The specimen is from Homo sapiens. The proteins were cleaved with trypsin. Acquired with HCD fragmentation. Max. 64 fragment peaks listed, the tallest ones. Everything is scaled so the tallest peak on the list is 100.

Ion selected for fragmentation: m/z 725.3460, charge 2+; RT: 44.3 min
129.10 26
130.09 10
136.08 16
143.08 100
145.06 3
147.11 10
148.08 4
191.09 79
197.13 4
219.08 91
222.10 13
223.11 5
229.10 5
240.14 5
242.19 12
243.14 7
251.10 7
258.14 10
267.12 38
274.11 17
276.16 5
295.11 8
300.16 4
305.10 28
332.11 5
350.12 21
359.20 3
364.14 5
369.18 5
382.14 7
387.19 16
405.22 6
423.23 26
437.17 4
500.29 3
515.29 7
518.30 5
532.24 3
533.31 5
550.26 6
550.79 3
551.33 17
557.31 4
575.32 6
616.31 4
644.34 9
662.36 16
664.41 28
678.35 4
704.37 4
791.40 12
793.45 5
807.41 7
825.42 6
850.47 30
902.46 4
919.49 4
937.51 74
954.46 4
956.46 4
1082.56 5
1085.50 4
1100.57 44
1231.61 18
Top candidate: SMMYSGELKFEK, 0.65 or AM(+15.99)MYSGELKFEK, 0.20
More than one peptide fits the precursor and some of the fragments.
Measured neutral mass: 1448.677 Da
Fragment assignments (top candidate): 219.08 is b2 | 191.09 is a2 | 937.51 is y8 | 1100.57 is y9 | 267.12 is internal MY-CO | 850.47 is y7 | 664.41 is y5 | 129.10 is y1-H2O | 423.23 is y3 | 350.12 is b3 | 1231.61 is y10 | 274.11 is internal SGE | 551.33 is y4 | 136.08 is Y immonium | 387.19 is internal SGEL | 242.19 is internal LK | 147.11 is y1 | 130.09 is y1-NH3 | 258.14 is y2-H2O | 295.11 is internal MY | 382.14 is internal MYS | 251.10 is internal YS | 243.14 is internal EL | 405.22 is y3-H2O | 332.11 is b3-H2O | 276.16 is y2 | 518.30 is internal ELKF | 364.14 is internal MYS-H2O | 1082.56 is y9-H2O | 223.11 is internal YS-CO | 533.31 is y4-H2O | 793.45 is y6 | 616.31 is y10²⁺ | 300.16 is internal GEL | 437.17 is internal YSGE | 919.49 is y8-H2O | 550.79 is y9²⁺ | 145.06 is internal SG